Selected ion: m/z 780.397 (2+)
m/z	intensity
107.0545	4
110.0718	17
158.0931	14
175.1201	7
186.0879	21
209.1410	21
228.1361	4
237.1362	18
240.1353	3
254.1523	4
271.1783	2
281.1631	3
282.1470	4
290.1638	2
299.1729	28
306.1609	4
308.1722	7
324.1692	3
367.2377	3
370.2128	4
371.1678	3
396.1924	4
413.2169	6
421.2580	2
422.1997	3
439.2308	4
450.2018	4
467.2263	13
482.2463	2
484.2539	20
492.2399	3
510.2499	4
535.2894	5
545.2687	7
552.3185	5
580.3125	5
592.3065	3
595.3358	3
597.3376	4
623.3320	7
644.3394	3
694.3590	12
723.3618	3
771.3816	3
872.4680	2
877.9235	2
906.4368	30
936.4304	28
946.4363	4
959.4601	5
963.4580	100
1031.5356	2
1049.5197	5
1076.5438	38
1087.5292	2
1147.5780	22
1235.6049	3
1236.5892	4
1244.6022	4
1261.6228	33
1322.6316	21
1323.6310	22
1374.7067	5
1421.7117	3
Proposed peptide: NALNALGPDNIYER (99%)
Mods: none
Calculated mass: 1558.7740 Da
Matched intensity: 61%
Bond coverage: 10 of 13
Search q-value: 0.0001
Precursor neutral mass: 1558.779 Da
Order not fixed by the main ion series: N1-A2, P8-D9, Y12-E13
Identified fragments:
158.0931 a2
175.1201 y1
186.0879 b2
228.1361 int. LN
271.1783 a3
281.1631 b3-H2O
282.1470 b3-NH3
299.1729 b3
370.2128 int. ALNA
396.1924 b4-NH3
413.2169 b4
450.2018 y3-NH3
467.2263 y3
484.2539 b5
580.3125 y4
597.3376 b6
694.3590 y5
906.4368 y7
946.4363 y8-NH3
963.4580 y8
1076.5438 y9
1147.5780 y10
1244.6022 y11-NH3
1261.6228 y11
1374.7067 y12

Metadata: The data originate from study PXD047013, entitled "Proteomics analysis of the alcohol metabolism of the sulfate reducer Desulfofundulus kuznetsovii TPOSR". Taxon: Desulfofundulus sp. TPOSR. The study asks which enzymes a newly isolated thermophilic sulfate reducer uses to oxidise methanol, since its methyl transferase operon is incomplete. Cells were grown with sulfate and methanol, ethanol or lactate as electron donor, in medium with or without cobalt and vitamin B12, and whole-cell proteomes were compared by label-free quantification. Conditions of this sample: strain: TPOSR (DSM 110707); genome: GCF_011393055.1; material: cells; treatment: lactate (20 mM) as electron donor; time: mid-exponential phase. Peptides were produced with trypsin as the protease. Spectra were recorded on Orbitrap Exploris 480 using HCD fragmentation.